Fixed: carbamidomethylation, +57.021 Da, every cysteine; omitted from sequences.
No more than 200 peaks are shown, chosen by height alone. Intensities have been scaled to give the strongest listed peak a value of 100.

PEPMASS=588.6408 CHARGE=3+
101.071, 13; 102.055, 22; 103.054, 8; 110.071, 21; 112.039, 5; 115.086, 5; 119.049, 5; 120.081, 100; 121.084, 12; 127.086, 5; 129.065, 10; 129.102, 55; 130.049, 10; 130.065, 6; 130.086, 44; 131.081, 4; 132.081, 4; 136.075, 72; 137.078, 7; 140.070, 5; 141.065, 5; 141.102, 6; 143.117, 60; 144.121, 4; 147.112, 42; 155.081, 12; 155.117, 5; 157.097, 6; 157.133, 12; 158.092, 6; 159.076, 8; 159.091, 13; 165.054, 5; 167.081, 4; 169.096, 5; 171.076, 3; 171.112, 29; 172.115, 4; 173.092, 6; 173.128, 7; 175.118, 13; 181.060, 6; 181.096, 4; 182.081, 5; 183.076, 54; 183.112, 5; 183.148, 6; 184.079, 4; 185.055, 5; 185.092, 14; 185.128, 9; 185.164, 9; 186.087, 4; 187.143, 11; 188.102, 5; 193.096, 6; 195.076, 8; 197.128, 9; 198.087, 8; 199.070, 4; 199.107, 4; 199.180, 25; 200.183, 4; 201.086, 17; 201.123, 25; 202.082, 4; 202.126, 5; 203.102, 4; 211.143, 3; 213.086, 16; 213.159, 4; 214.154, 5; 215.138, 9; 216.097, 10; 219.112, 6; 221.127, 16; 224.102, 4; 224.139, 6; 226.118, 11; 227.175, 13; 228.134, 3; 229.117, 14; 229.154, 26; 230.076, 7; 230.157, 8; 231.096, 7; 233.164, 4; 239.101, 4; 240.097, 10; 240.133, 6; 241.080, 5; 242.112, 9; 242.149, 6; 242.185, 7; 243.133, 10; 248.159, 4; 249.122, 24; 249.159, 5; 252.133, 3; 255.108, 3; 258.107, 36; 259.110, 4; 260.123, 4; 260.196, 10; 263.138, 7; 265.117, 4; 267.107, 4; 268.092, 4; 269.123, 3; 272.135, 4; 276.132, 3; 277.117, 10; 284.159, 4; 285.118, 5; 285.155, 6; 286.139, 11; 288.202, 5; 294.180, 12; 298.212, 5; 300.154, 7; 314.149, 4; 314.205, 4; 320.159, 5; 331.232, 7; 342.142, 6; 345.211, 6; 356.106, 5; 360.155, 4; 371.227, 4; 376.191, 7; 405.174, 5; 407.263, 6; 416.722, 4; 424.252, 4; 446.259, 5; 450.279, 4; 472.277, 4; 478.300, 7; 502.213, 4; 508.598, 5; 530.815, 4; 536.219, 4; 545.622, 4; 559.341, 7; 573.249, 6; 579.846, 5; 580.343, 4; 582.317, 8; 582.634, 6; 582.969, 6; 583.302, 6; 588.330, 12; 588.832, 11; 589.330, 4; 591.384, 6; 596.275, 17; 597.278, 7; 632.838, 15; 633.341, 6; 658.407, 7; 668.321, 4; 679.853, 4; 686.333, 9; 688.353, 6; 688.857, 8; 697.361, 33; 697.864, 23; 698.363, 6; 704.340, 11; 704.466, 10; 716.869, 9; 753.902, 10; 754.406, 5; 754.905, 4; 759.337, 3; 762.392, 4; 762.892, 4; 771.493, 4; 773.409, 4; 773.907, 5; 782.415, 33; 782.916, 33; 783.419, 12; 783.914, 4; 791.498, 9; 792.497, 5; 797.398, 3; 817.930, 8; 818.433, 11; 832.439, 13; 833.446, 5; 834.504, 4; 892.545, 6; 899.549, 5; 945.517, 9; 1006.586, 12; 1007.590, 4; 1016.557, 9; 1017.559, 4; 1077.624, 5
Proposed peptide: (+42.01)-SAGLETFALKEEDAIK - high
Modified residues: acetylation on the N-terminus
Theoretical neutral mass: 1762.8989 Da
Explained intensity: 41%
Bond coverage: 14 of 15
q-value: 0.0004
Measured neutral mass: 1762.901 Da
Peak assignments:
- a1+, 102.055
- Imm-F, 120.081
- Imm-F iso1, 121.084
- y1-H2O+, 129.102
- b1+, 130.049
- y1-NH3+, 130.086
- y1+, 147.112
- a2+, 173.092
- b2-H2O+, 183.076
- b2-H2O+ iso1, 184.079
- b2+, 201.086
- b3-H2O+, 240.097
- int(AGL), 242.149
- y2-H2O+, 242.185
- b3+, 258.107
- b3+ iso1, 259.110
- y2+, 260.196
- int(GLE), 300.154
- y3-NH3+, 314.205
- int(TFA), 320.159
- y3+, 331.232
- int(LKE), 371.227
- y7++, 416.722
- y4+, 446.259
- int(KEED), 502.213
- y15+++, 545.622
- y10++, 582.317
- prec-H2O+++, 582.634
- prec-H2O+++ iso1, 582.969
- prec-H2O+++ iso2, 583.302
- y11++, 632.838
- y11++ iso1, 633.341
- y6-H2O+, 686.333
- y12-H2O++, 688.353
- y12-H2O++ iso1, 688.857
- y12++, 697.361
- y12++ iso1, 697.864
- y12++ iso2, 698.363
- y6+, 704.340
- y13++, 753.902
- y13++ iso1, 754.406
- y13++ iso2, 754.905
- y14-H2O++, 773.409
- y14-NH3++, 773.907
- y14++, 782.415
- y14++ iso1, 782.916
- y14++ iso2, 783.419
- y14++ iso3, 783.914
- y15++, 817.930
- y15++ iso1, 818.433
- y7+, 832.439
- y7+ iso1, 833.446
- y8+, 945.517
- y9+, 1016.557
- y9+ iso1, 1017.559

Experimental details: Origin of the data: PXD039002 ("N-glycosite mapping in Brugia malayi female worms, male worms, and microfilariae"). Organism: Brugia malayi. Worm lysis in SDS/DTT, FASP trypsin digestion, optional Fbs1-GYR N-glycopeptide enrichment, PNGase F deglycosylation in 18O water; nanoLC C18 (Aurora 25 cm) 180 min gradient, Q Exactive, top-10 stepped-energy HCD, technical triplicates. Experimental condition: material: microfilariae; time: microfilariae; treatment: PNGase F deglycosylation in 18O water; extract: total tryptic peptides (no enrichment). The sample was digested using trypsin. The mass spectrometer used was Q Exactive, with HCD as the fragmentation method.